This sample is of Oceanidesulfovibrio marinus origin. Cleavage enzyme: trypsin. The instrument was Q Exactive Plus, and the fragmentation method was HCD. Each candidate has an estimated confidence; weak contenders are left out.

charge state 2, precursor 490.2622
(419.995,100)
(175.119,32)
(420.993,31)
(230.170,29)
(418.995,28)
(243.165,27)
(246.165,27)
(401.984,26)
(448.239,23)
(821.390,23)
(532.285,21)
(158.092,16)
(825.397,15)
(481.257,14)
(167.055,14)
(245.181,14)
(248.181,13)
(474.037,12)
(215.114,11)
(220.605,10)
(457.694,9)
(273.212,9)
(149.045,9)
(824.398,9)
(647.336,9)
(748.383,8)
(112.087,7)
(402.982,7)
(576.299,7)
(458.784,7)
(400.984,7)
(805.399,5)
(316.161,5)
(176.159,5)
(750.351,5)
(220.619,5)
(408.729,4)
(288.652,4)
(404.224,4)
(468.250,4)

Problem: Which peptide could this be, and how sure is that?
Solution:
1. (+229.16)-SMQAGTR - fairly confident

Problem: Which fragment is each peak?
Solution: 175.119 -> y1+ | 404.224 -> y4+ | 532.285 -> y5+ | 448.239 -> b2+ | 576.299 -> b3+ | 647.336 -> b4+ | 805.399 -> b6+ | 158.092 -> y1-NH3+ | 316.161 -> y3-NH3+ | 481.257 -> p-H2O++ | 112.087 -> Imm-R-NH3 | 230.170 -> tag ion

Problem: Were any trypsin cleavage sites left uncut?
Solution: It has none.